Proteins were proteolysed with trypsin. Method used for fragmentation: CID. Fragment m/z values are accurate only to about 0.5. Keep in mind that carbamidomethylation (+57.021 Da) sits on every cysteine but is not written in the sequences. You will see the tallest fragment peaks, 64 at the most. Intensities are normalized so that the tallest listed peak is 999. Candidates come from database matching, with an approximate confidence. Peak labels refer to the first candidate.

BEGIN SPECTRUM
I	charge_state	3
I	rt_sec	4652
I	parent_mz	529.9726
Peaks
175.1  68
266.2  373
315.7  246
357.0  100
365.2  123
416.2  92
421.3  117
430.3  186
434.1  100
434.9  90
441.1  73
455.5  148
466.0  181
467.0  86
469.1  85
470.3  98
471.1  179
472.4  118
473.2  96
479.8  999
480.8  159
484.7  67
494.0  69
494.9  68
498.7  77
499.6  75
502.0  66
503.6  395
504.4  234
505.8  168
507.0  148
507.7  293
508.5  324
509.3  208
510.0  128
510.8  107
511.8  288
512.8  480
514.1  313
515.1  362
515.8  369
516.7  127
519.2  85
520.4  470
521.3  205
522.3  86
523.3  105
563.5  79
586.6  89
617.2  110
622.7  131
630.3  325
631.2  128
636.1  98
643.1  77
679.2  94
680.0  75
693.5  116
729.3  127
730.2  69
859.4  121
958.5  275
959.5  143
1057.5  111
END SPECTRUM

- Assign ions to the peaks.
  175.1 = y1; 266.2 = y4^2; 315.7 = y5^2; 416.2 = y3-H2O; 430.3 = b7^2; 434.1 = y3; 479.8 = b8^2; 520.4 = b9-H2O^2; 630.3 = y5; 631.2 = y5+i; 859.4 = b7; 958.5 = b8; 959.5 = b8+i; 1057.5 = b9

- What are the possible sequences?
  FTLRDLLVVPMQR
P(correct): 0.99

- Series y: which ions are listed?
  y1, y3, y4 and y5.

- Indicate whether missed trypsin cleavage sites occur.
  Missed cleavages: 1; C-terminal to R4.